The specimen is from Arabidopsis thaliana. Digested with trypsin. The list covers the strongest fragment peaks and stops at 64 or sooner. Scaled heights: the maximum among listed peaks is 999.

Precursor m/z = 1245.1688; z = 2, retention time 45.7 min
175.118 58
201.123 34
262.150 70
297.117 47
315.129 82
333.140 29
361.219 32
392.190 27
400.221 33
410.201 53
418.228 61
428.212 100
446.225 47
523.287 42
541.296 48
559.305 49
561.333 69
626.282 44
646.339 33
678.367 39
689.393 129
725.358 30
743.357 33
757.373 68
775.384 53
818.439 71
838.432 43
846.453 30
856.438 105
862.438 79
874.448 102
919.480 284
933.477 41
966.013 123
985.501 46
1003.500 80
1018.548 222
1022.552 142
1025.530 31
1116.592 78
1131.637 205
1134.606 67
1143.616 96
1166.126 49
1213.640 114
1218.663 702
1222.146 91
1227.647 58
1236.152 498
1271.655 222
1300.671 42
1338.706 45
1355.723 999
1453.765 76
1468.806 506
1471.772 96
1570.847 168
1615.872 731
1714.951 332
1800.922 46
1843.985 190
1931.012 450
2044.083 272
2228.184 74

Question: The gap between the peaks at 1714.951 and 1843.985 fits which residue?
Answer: Gap: 129.034 | Match: glutamate (E) | Residue mass: 129.043

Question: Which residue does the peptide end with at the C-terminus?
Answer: Arginine, R.

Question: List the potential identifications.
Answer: GTSSILSEVFLHSLVTEQSLVSR (prob. 0.99)

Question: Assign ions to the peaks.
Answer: y1 175.118; y2 262.150; y3 361.219; y5 561.333; y6 689.393; y7 818.439; y8 919.480; y9 1018.548; y10 1131.637; y11 1218.663; y12 1355.723; y12++ 678.367; y13 1468.806; y14 1615.872; y15 1714.951; y16 1843.985; y17 1931.012; y17++ 966.013; y18 2044.083; y18++ 1022.552; y21++ 1166.126; b4 333.140; b5 446.225; b6 559.305; b7 646.339; b8 775.384; b9 874.448; b11 1134.606; b12 1271.655; b14 1471.772; b15 1570.847; b17 1800.922; b21 2228.184; y12-NH3 1338.706; b4-H2O 315.129; b5-H2O 428.212; b6-H2O 541.296; b8-H2O 757.373; b9-H2O 856.438; b10-H2O 1003.500; b11-H2O 1116.592; b14-H2O 1453.765; a5 418.228; a9 846.453; precursor-H2O++ 1236.152; int(SI) 201.123

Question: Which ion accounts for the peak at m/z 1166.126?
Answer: Identity of m/z 1166.126: y21++ - the last 21 residues (SSILSEVFLHSLVTEQSLVSR), charge 2+.

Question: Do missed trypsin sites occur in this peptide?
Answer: It has none.

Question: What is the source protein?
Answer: Protein transport protein SEC31 homolog B (SEC31B, Q8L611), residues 385 to 407; it is shared, with other genes numbering 2.

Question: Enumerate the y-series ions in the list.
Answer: y1, y2, y3, y5, y6, y7, y8, y9, y10, y11, y12, y13, y14, y15, y16, y17, y18 and y21.